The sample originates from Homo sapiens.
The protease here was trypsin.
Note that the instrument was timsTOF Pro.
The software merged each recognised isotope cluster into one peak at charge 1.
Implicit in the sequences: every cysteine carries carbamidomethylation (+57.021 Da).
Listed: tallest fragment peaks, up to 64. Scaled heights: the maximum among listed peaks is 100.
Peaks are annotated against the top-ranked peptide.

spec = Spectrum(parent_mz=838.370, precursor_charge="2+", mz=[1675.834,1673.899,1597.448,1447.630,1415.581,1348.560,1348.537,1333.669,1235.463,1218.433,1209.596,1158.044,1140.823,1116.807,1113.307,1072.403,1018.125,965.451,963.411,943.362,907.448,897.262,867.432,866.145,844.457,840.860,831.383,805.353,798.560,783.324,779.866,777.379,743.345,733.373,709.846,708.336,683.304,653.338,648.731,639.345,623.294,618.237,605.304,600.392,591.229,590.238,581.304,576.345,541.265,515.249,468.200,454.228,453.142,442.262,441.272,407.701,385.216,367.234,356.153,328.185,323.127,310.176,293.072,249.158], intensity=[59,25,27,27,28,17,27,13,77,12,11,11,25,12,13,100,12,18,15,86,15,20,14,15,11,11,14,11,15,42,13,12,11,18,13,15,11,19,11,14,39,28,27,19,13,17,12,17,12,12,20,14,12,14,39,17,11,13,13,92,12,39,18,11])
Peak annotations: 310.176: b_3-H2O, 328.185: b_3, 441.272: b_4, 453.142: internal YEC, 618.237: y_9^2+, 623.294: y_5, 733.373: b_6, 783.324: y_6, 943.362: y_7, 1072.403: y_8, 1218.433: y_9-NH3, 1235.463: y_9, 1348.537: y_10, 1447.630: y_11
Candidates: {"(+26.02)-TTVLYECCPGYMR": "fairly confident"}
Calculated mass: 1674.7204 Da; Matched intensity: 44%; Order not shown by the fragments: T1-T2, P9-R13